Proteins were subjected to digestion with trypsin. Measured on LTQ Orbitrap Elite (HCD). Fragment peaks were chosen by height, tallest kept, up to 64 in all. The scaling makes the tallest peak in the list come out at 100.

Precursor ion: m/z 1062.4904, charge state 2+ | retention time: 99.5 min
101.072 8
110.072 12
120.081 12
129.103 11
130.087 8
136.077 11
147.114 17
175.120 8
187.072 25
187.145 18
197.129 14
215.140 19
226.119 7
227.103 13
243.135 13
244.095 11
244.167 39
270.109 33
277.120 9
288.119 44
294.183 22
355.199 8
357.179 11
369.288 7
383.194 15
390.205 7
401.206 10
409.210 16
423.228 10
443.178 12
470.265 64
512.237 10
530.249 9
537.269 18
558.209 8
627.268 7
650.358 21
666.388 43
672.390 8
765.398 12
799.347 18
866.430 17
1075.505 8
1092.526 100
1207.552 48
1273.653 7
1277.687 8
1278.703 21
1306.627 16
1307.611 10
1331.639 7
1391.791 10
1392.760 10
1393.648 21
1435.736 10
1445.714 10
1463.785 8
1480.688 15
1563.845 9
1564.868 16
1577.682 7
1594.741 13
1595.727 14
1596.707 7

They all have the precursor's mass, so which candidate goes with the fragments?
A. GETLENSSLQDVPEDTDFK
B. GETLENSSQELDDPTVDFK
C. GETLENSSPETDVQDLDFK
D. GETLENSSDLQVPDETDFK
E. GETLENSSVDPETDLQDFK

E, namely GETLENSSVDPETDLQDFK.

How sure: secure
Annotation: immonium Q 101.072, immonium F 120.081, y1-H2O 129.103, y1-NH3 130.087, y1 147.114, b2 187.072, internal TL-CO 187.145, internal TL-H2O 197.129, internal TL 215.140, internal PE 227.103, internal LE 243.135, internal EN 244.095, b3-H2O 270.109, b3 288.119, y2 294.183, internal LEN 357.179, b4-H2O 383.194, b4 401.206, y3 409.210, internal DPET 443.178, b5-H2O 512.237, b5 530.249, y4 537.269, b6-NH3 627.268, y5 650.358, y7 866.430, y9-NH3 1075.505, y9 1092.526, y10 1207.552, y11 1306.627, y12 1393.648, y13 1480.688, y14 1594.741